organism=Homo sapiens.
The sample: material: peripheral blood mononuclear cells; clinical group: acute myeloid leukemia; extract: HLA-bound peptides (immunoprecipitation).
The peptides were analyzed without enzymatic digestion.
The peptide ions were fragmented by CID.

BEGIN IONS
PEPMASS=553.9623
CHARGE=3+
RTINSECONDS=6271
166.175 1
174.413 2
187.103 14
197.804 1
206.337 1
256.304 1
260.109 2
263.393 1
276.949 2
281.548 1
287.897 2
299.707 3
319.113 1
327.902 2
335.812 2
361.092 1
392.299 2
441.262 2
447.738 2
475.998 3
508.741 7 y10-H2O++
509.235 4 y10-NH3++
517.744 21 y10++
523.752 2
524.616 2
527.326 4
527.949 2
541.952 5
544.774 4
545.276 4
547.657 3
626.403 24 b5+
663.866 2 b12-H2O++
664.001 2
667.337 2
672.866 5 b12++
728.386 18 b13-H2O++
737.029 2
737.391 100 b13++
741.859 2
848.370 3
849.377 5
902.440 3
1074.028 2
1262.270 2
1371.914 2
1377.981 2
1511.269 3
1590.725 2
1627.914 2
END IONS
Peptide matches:
1) KLVWVPSDKSGFEPA (90%)
Monoisotopic mass: 1658.8668 Da | Cleavages seen: 3 of 14 | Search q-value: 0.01 | Source protein: Myosin-9 (MYH9, P35579) | Location: 30-44 | Observed mass: 1658.865 Da | Stretches of unproven order: K1-V5, P6-F12, P14-A15